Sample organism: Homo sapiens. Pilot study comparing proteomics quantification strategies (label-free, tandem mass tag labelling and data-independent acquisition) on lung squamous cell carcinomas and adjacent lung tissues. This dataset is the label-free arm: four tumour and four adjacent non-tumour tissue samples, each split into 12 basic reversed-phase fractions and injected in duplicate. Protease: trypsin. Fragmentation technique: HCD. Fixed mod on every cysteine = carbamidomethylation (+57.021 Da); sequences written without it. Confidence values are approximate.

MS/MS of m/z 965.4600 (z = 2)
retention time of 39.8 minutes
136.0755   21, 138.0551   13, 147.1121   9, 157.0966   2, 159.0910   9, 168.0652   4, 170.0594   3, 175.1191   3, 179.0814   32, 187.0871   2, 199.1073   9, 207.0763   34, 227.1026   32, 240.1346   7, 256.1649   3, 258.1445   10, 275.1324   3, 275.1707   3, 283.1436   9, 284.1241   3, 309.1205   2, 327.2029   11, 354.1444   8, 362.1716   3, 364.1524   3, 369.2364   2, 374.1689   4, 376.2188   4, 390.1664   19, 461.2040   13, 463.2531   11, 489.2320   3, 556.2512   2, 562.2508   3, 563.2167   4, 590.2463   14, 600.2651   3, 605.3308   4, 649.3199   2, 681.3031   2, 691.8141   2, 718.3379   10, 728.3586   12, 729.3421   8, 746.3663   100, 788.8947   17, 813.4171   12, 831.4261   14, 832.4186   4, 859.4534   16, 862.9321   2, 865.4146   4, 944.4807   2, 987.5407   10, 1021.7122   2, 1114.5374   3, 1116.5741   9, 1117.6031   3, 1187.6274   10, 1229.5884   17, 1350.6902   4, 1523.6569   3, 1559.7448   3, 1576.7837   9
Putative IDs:
* (+43.01)-YFPEYAEKIPGESTQK: 90%
Mods: carbamylation on the N-terminus | Molecular formula: C88H128N20O29 | Monoisotopic mass: 1928.9156 Da | Precursor mass error: -5.3 ppm | Explained intensity: 72% | Bonds covered: 12 of 15 | Source protein: Omega-amidase NIT2 (NIT2, Q9NQR4) | Organism: Homo sapiens
Fragment assignments:
136.0755   21 = immonium Y, 138.0551   13 = none, 147.1121   9 = y1, 157.0966   2 = none, 159.0910   9 = none, 168.0652   4 = none, 170.0594   3 = none, 175.1191   3 = none, 179.0814   32 = a1, 187.0871   2 = none, 199.1073   9 = int(PE-CO), 207.0763   34 = b1, 227.1026   32 = int(PE), 240.1346   7 = none, 256.1649   3 = none, 258.1445   10 = y2-NH3, 275.1324   3 = none, 275.1707   3 = y2, 283.1436   9 = none, 284.1241   3 = int(PGE), 309.1205   2 = none, 327.2029   11 = none, 354.1444   8 = b2, 362.1716   3 = none, 364.1524   3 = int(EYA), 369.2364   2 = none, 374.1689   4 = int(FPE), 376.2188   4 = y3, 390.1664   19 = int(PEY), 461.2040   13 = int(PEYA), 463.2531   11 = y4, 489.2320   3 = none, 556.2512   2 = none, 562.2508   3 = none, 563.2167   4 = none, 590.2463   14 = int(PEYAE), 600.2651   3 = int(PGESTQ), 605.3308   4 = none, 649.3199   2 = y6, 681.3031   2 = none, 691.8141   2 = none, 718.3379   10 = int(PEYAEK), 728.3586   12 = y7-H2O, 729.3421   8 = y7-NH3, 746.3663   100 = y7, 788.8947   17 = y14(2+), 813.4171   12 = none, 831.4261   14 = none, 832.4186   4 = none, 859.4534   16 = y8, 862.9321   2 = none, 865.4146   4 = none, 944.4807   2 = none, 987.5407   10 = y9, 1021.7122   2 = none, 1114.5374   3 = none, 1116.5741   9 = none, 1117.6031   3 = none, 1187.6274   10 = y11, 1229.5884   17 = none, 1350.6902   4 = y12, 1523.6569   3 = none, 1559.7448   3 = y14-NH3, 1576.7837   9 = y14